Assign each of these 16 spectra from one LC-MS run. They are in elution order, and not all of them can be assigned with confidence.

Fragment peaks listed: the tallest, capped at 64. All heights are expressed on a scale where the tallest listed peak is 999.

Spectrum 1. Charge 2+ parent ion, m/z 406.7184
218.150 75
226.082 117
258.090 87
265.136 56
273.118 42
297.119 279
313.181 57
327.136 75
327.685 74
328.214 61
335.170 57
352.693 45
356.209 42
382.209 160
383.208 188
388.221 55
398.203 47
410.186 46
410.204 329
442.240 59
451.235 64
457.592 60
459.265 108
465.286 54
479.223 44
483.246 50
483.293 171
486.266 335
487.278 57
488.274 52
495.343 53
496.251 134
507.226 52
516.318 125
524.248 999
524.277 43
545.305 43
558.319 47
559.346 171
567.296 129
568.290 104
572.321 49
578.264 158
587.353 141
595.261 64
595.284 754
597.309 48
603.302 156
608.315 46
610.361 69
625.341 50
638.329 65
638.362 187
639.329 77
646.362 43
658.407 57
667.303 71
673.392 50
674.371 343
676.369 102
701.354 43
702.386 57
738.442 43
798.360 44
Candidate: QD(-18.01)AINAAK
Estimated probability: 0.80
Matched peaks: y_2 = 218.15 | y_5 = 516.32 | y_6 = 587.35 | b_2 = 226.08 | b_3 = 297.12 | b_4 = 410.20 | b_5 = 524.25 | b_6 = 595.28 | b_5-NH3 = 507.23 | b_6-NH3 = 578.26 | a_4 = 382.21 | a_5 = 496.25 | parent-NH3++ = 398.20

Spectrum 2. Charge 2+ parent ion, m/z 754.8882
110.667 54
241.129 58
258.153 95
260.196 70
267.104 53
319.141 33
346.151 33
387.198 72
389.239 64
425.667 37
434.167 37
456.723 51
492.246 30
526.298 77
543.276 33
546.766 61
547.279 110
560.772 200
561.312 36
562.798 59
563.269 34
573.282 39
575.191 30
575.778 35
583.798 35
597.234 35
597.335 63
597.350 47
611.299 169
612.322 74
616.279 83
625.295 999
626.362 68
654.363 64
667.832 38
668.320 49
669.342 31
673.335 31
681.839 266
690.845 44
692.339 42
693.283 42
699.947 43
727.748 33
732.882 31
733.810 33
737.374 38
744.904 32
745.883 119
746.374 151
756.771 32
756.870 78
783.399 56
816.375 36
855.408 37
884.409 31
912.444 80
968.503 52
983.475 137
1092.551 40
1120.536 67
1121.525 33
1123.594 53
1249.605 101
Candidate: SR(+14.02)EPGIEEAHEIK
Estimated probability: 0.85
Calculated mass: 1507.7631 Da; Mass error: -0.8 ppm; Explained intensity: 60%; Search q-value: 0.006
Matched peaks: y_2 = 260.20 | y_3 = 389.24 | y_4 = 526.30 | y_5 = 597.34 | y_7 = 855.41 | y_8 = 968.50 | b_2 = 258.15 | b_3 = 387.20 | b_6 = 654.36 | b_7 = 783.40 | b_8 = 912.44 | b_8++ = 456.72 | b_9 = 983.48 | b_9++ = 492.25 | b_10 = 1120.54 | b_10++ = 560.77 | b_11++ = 625.30 | b_12++ = 681.84 | b_2-NH3 = 241.13 | b_11-H2O++ = 616.28 | a_6 = 626.36 | parent-H2O++ = 745.88 | parent-NH3++ = 746.37

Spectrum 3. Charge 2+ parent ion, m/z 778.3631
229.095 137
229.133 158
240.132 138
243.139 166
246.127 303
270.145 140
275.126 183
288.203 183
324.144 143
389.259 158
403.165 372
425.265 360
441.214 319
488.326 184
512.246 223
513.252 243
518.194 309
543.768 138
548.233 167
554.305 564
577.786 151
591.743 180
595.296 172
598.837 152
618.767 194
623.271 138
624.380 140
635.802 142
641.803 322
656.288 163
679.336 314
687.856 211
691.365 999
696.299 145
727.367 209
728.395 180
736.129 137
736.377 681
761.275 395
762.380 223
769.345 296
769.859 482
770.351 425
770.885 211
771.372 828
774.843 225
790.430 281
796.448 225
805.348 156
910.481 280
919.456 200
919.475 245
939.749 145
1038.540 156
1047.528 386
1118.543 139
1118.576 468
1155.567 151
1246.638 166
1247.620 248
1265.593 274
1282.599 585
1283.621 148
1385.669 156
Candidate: C(+57.02)IEDQN(+0.98)GNHVIQK
Estimated probability: 0.90
Calculated mass: 1554.7097 Da; Mass error: +1.3 ppm; Explained intensity: 24%; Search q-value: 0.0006
Matched peaks: y_5 = 624.38 | y_8 = 910.48 | y_9 = 1038.54 | y_11 = 1282.60 | y_11++ = 641.80 | b_3 = 403.17 | b_4 = 518.19 | b_6 = 761.28 | y_11-NH3 = 1265.59 | b_12-H2O++ = 696.30 | a_2 = 246.13 | parent-H2O++ = 769.35 | parent-NH3++ = 769.86

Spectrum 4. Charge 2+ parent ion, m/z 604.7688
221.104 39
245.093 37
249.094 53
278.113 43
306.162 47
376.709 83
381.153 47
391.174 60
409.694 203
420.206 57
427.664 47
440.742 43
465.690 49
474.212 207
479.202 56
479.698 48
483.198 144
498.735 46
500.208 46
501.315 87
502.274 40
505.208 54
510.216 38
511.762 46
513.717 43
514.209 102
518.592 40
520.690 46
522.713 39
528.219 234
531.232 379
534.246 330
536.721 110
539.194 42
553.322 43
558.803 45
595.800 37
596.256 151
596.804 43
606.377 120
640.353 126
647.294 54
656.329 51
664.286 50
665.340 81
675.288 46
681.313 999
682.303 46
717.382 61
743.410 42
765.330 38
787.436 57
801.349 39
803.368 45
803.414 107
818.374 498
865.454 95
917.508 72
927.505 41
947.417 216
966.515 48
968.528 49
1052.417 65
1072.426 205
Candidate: FNEHFNNMR
Estimated probability: 0.99
Calculated mass: 1207.5193 Da; Mass error: +3.1 ppm; Explained intensity: 56%; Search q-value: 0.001
Matched peaks: y_2 = 306.16 | y_3 = 420.21 | y_4 = 534.25 | y_5 = 681.31 | y_6 = 818.37 | y_6++ = 409.69 | y_7 = 947.42 | y_7++ = 474.21 | y_8++ = 531.23 | b_4 = 528.22 | b_5 = 675.29 | y_5-NH3 = 664.29 | y_6-NH3 = 801.35 | y_8-NH3++ = 522.71 | b_2-NH3 = 245.09 | b_4-H2O = 510.22 | a_5 = 647.29 | parent-NH3++ = 596.26 | int(NEH) = 381.15

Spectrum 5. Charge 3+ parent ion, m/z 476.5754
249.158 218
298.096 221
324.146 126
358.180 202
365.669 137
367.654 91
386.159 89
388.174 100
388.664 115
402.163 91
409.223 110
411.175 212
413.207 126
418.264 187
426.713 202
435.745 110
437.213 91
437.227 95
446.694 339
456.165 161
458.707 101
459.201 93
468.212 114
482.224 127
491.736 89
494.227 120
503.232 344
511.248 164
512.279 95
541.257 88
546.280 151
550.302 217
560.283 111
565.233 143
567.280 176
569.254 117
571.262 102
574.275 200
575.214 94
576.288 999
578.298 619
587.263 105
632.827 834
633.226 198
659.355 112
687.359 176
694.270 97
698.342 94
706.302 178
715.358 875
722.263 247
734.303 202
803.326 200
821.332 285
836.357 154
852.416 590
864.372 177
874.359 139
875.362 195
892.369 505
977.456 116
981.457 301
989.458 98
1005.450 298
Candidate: no peptide assigned

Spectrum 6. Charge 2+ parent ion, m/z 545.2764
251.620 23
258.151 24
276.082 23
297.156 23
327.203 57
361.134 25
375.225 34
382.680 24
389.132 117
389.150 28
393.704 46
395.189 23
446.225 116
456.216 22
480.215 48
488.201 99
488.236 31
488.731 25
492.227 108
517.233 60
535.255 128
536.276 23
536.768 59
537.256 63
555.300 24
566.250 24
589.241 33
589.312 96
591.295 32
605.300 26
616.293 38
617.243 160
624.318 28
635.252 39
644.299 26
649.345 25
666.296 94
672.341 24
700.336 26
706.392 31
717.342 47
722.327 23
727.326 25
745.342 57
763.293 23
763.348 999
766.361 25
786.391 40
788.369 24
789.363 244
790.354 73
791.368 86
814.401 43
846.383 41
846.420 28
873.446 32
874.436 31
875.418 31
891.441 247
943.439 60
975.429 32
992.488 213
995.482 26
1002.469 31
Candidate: PTKPMC(+57.02)VEK
Estimated probability: 0.99
Calculated mass: 1088.5358 Da; Mass error: +2.2 ppm; Explained intensity: 58%; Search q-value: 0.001
Matched peaks: y_3 = 375.23 | y_4 = 535.26 | y_5 = 666.30 | y_6 = 763.35 | y_7 = 891.44 | y_7++ = 446.23 | y_8 = 992.49 | b_3 = 327.20 | b_5 = 555.30 | b_7 = 814.40 | b_8 = 943.44 | y_6-H2O = 745.34 | y_8-NH3++ = 488.24 | parent-H2O++ = 536.28 | parent-NH3++ = 536.77 | int(PMC(+57.02)) = 389.13 | int(C(+57.02)VE) = 389.15 | int(PMC(+57.02)V) = 488.20 | int(PMC(+57.02)VE) = 617.24

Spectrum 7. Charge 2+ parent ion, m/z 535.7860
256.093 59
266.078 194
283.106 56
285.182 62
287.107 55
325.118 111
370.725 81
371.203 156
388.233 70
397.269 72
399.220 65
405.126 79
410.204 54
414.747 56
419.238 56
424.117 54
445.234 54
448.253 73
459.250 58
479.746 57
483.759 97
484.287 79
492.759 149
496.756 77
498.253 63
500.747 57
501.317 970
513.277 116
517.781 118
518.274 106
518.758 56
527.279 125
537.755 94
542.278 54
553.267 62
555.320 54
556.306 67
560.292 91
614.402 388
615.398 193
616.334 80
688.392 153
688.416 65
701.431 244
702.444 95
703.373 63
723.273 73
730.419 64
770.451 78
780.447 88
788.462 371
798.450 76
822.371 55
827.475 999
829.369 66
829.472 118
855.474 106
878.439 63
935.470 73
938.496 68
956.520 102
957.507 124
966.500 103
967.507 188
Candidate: NEGS(-18.01)SIINVR
Estimated probability: 0.60
Other possibilities: NE(-18.01)GSSIINVR - 0.05
Matched peaks, assuming the first: y_3 = 388.23 | y_4 = 501.32 | y_5 = 614.40 | y_6 = 701.43 | y_7 = 770.45 | y_8 = 827.48 | y_9 = 956.52 | y_3-NH3 = 371.20 | y_4-NH3 = 484.29 | b_3-H2O = 283.11 | b_9-H2O = 878.44 | parent-NH3++ = 527.28 | int(EGS(-18.01)) = 256.09

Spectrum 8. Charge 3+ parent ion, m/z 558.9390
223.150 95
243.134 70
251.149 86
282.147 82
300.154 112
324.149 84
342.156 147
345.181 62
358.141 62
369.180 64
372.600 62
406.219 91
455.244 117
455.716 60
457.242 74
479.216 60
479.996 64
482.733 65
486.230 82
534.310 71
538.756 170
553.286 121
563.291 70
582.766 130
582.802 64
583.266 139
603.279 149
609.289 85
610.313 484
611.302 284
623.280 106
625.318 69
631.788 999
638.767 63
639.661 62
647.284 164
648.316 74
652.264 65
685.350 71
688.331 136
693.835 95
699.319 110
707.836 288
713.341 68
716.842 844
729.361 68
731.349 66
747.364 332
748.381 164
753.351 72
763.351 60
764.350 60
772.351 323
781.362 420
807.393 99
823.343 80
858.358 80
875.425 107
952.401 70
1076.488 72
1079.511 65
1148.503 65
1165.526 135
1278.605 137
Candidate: IEGLGENSQHGFHIH
Estimated probability: 0.99
Calculated mass: 1673.7910 Da; Mass error: +2.5 ppm; Explained intensity: 61%; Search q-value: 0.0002
Matched peaks: y_3 = 406.22 | y_4 = 553.29 | y_5 = 610.31 | y_6 = 747.36 | y_7 = 875.43 | y_9 = 1076.49 | y_9++ = 538.76 | y_10++ = 603.28 | y_11++ = 631.79 | y_12++ = 688.33 | y_13++ = 716.84 | y_14++ = 781.36 | b_2 = 243.13 | b_3 = 300.15 | b_7 = 713.34 | y_2-H2O = 251.15 | y_11-NH3++ = 623.28 | y_13-H2O++ = 707.84 | y_14-H2O++ = 772.35 | b_3-H2O = 282.15 | a_7 = 685.35 | int(HGF) = 342.16 | int(GFHI) = 455.24 | int(HGFH) = 479.22

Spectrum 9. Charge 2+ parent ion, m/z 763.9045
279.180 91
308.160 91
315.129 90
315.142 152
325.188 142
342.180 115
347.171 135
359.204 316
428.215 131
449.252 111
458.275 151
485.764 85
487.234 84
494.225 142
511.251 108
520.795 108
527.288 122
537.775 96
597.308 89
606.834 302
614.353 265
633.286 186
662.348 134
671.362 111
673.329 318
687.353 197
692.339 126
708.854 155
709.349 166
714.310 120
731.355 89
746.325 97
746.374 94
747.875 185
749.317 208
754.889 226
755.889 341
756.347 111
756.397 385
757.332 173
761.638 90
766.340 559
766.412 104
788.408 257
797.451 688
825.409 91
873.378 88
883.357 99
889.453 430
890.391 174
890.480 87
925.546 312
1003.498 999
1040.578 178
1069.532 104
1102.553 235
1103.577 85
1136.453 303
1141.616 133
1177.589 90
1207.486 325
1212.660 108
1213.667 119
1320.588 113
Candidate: WQATDKPELVP(+15.99)AR
Estimated probability: 0.70
Matched peaks: y_3 = 359.20 | y_4 = 458.28 | y_7 = 797.45 | y_8 = 925.55 | y_9 = 1040.58 | y_9++ = 520.80 | y_10 = 1141.62 | y_11 = 1212.66 | y_11++ = 606.83 | b_2 = 315.14 | b_4 = 487.23 | b_9 = 1069.53 | y_3-NH3 = 342.18 | y_12-NH3++ = 662.35 | parent-H2O++ = 754.89 | y_11 isotope = 1213.67

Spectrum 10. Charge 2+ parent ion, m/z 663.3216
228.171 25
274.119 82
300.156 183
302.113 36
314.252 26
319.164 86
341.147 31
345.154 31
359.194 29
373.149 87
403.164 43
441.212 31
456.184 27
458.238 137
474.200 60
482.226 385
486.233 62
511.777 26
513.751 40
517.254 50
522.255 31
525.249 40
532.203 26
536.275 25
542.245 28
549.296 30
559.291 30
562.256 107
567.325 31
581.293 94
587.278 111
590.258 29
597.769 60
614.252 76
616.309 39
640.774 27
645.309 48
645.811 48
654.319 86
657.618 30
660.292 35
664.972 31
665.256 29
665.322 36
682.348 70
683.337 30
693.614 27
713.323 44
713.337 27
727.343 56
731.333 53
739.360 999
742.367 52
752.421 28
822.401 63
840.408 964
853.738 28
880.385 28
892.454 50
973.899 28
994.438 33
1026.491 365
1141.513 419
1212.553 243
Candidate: not identified

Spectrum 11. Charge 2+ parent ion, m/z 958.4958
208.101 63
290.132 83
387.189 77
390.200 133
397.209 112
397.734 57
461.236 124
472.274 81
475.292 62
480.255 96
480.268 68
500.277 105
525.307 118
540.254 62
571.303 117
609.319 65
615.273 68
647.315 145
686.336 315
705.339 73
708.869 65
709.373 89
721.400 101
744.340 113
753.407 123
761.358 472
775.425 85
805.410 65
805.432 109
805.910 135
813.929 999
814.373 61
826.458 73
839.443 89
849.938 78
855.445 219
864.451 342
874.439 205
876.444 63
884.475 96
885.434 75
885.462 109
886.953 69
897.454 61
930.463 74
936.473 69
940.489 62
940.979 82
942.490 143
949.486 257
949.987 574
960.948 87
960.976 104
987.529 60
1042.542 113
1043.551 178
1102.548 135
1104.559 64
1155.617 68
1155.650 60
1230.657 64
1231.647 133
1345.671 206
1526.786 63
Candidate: STTPIADKDIINWANQ(+0.98)K
Estimated probability: 0.90
Other possibilities: STTPIADKDIINWAN(+0.98)QK - 0.05
Calculated mass: 1914.9687 Da; Mass error: +4.4 ppm; Explained intensity: 66%
Matched peaks, assuming the first: y_3 = 390.20 | y_4 = 461.24 | y_5 = 647.32 | y_6 = 761.36 | y_7 = 874.44 | y_8 = 987.53 | y_9 = 1102.55 | y_10 = 1230.66 | y_11 = 1345.67 | y_12++ = 708.87 | y_14++ = 813.93 | y_15++ = 864.45 | b_3 = 290.13 | b_4 = 387.19 | b_5 = 500.28 | b_6 = 571.30 | b_7 = 686.34 | b_10 = 1042.54 | b_11 = 1155.62 | b_14 = 1526.79 | b_16++ = 885.43 | y_6-NH3 = 744.34 | y_14-NH3++ = 805.41 | y_15-H2O++ = 855.45 | b_16-H2O++ = 876.44 | a_5 = 472.27 | parent-H2O++ = 949.49 | parent-NH3++ = 949.99 | int(PIAD) = 397.21 | int(PIADK) = 525.31 | y_12++ isotope = 709.37

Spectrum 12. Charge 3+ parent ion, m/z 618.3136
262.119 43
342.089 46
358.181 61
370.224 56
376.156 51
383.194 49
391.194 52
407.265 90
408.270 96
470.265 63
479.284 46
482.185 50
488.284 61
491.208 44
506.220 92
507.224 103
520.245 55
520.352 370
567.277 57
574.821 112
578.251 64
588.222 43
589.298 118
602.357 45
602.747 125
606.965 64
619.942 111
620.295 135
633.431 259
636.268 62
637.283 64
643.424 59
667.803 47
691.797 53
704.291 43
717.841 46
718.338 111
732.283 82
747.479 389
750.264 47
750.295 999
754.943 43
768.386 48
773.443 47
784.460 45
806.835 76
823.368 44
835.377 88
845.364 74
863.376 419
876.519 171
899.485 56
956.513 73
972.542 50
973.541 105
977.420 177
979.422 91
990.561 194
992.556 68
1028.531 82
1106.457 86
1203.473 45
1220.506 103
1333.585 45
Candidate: none found

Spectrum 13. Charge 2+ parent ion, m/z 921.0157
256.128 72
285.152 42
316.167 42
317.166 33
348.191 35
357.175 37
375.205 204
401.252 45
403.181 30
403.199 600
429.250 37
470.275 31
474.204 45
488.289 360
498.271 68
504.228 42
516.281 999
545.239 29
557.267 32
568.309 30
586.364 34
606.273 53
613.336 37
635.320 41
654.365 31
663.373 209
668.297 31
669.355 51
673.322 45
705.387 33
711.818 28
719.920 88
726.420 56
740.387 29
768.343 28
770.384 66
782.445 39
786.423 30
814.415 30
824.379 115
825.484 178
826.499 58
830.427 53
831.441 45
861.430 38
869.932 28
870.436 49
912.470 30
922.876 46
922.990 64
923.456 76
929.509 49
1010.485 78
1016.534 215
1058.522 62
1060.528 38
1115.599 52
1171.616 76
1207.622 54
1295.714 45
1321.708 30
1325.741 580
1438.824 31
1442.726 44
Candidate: SPAFIPLVSVEDVQAIR
Estimated probability: 0.75
Matched peaks: y_5 = 586.36 | y_7 = 830.43 | y_8 = 929.51 | y_9 = 1016.53 | y_10 = 1115.60 | y_12 = 1325.74 | y_12++ = 663.37 | y_13 = 1438.82 | y_13++ = 719.92 | b_3 = 256.13 | b_4 = 403.20 | b_5 = 516.28 | b_6 = 613.34 | b_7 = 726.42 | b_8 = 825.48 | y_4-NH3 = 470.28 | y_8-NH3 = 912.47 | y_12-H2O++ = 654.37 | b_5-H2O = 498.27 | a_4 = 375.21 | a_5 = 488.29 | int(PAF) = 316.17 | int(PAFI) = 429.25

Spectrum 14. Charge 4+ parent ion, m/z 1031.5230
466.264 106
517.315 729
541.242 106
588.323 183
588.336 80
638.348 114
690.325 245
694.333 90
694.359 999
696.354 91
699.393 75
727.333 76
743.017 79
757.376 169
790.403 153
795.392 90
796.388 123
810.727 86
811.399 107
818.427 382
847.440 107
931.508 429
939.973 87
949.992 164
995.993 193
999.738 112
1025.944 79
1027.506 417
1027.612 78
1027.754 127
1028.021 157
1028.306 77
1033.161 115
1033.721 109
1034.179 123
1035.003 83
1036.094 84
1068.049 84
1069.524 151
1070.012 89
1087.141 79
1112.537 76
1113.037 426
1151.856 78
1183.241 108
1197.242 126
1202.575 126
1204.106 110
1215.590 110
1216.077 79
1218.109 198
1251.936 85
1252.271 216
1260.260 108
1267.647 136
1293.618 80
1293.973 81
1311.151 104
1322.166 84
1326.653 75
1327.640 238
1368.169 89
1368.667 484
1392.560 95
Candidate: KGIAFPTC(+57.02)LSINN(+0.98)YIC(+57.02)HFSPLVSDPDMILKDDDVVK
Estimated probability: 0.40
Other possibilities: KGIAFPTC(+57.02)LSIN(+0.98)NYIC(+57.02)HFSPLVSDPDMILKDDDVVK - 0.35
Matched peaks, assuming the first: y_6 = 690.33 | y_7 = 818.43 | y_8 = 931.51 | y_8++ = 466.26 | y_10++ = 588.32 | y_12++ = 694.36 | y_14++ = 795.39 | y_17++ = 949.99 | y_20+++ = 757.38 | y_21++ = 1215.59 | y_21+++ = 810.73 | y_32+++ = 1251.94 | b_5 = 517.32 | b_15++ = 847.44 | b_17++ = 995.99 | b_18++ = 1069.52 | b_19++ = 1113.04 | b_21++ = 1218.11 | b_22++ = 1267.65 | b_23++ = 1311.15 | b_24++ = 1368.67 | b_33+++ = 1260.26 | y_32+++ isotope = 1252.27

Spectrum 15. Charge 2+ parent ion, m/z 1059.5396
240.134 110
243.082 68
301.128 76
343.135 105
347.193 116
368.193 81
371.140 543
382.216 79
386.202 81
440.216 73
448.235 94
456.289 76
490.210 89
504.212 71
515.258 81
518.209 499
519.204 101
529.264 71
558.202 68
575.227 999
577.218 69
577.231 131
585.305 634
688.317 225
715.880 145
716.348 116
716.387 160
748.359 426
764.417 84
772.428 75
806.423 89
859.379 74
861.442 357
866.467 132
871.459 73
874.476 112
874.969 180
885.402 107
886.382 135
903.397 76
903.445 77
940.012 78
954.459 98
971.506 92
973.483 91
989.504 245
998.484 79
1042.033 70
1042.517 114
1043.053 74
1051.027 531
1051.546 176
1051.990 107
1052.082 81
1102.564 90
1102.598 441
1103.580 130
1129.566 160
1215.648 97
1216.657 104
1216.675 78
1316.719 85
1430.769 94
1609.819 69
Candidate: C(+39.99)VQFGLNTLLQIYHTAEK
Estimated probability: 0.75
Matched peaks: y_3 = 347.19 | y_4 = 448.24 | y_5 = 585.31 | y_6 = 748.36 | y_7 = 861.44 | y_8 = 989.50 | y_9 = 1102.60 | y_11 = 1316.72 | y_12 = 1430.77 | y_12++ = 715.88 | y_13++ = 772.43 | y_15++ = 874.48 | b_2 = 243.08 | b_3 = 371.14 | b_4 = 518.21 | b_5 = 575.23 | b_6 = 688.32 | b_8 = 903.40 | b_10 = 1129.57 | y_8-H2O = 971.51 | b_5-NH3 = 558.20 | b_8-H2O = 885.40 | b_8-NH3 = 886.38 | b_9-H2O = 998.48 | a_4 = 490.21 | parent-NH3++ = 1051.03 | int(YH) = 301.13 | int(GLNT) = 386.20 | int(IYHT) = 515.26 | y_12++ isotope = 716.39

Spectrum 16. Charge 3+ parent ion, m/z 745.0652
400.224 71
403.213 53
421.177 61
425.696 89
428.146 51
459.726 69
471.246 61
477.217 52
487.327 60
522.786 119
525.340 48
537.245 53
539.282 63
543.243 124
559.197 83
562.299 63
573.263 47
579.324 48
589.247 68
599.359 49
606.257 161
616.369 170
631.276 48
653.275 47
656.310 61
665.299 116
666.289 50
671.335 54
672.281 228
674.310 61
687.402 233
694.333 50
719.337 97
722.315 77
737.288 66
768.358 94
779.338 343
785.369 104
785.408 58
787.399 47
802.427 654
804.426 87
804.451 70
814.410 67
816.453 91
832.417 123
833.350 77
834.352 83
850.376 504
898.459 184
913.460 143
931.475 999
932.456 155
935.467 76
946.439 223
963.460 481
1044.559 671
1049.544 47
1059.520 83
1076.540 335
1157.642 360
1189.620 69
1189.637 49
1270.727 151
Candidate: LMEYQNAILIIEDAENIIK
Estimated probability: 0.99
Calculated mass: 2232.1712 Da; Mass error: +1.2 ppm; Explained intensity: 65%; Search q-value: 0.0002
Matched peaks: y_4 = 487.33 | y_5 = 616.37 | y_6 = 687.40 | y_7 = 802.43 | y_8 = 931.48 | y_9 = 1044.56 | y_9++ = 522.79 | y_10 = 1157.64 | y_10++ = 579.32 | y_11 = 1270.73 | b_4 = 537.25 | b_5 = 665.30 | b_6 = 779.34 | b_7 = 850.38 | b_8 = 963.46 | b_9 = 1076.54 | b_10 = 1189.64 | y_7-NH3 = 785.41 | y_8-H2O = 913.46 | b_7-NH3 = 833.35 | b_8-NH3 = 946.44 | b_9-NH3 = 1059.52 | a_8 = 935.47 | int(IIED) = 471.25

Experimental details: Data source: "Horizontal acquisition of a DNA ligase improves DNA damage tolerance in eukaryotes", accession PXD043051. The sample was prepared from Adineta vaga. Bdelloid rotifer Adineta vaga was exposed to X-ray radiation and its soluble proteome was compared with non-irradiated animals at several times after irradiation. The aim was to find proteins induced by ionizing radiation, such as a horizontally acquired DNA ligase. Recorded for this sample: material: whole animal soluble protein extract. The protein sample was treated with trypsin for digestion. Instrument of acquisition: timsTOF Pro.